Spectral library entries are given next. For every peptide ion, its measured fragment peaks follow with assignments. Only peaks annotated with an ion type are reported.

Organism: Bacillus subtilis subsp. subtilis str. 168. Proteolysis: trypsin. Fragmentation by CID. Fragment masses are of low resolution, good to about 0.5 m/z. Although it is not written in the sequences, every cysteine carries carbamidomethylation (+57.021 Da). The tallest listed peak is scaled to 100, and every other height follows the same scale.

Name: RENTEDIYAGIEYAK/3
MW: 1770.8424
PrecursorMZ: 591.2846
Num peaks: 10
381.28 18 y3
510.24 19 y4
511.20 58 b8²⁺
546.71 86 b9²⁺
680.44 100 y6
745.47 28 b6
751.45 56 y7
813.63 25 b14²⁺
858.37 56 b7
914.57 32 y8
Probability correct: 99%

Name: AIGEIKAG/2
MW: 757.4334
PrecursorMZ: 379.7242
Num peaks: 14
157.10 22 a2
185.07 25 b2
242.21 2 b3
275.09 2 y3
344.28 4 y7²⁺
370.95 20 precursor-H2O²⁺
388.30 7 y4
389.30 2 y4 iso1
484.33 11 b5
517.36 2 y5
518.56 1 y5 iso1
574.39 100 y6
575.35 10 y6 iso1
612.43 3 b6
Probability correct: 99%

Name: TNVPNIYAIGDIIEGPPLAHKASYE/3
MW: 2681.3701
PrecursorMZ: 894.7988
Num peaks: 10
315.11 2 b3
790.36 16 y22³⁺
823.45 10 y23³⁺
849.24 7 y16²⁺
941.28 6 y18²⁺
1022.81 13 y19²⁺
1079.46 2 y20²⁺
1136.10 2 y21²⁺
1184.99 100 y22²⁺
1234.43 10 y23²⁺
Probability correct: 99%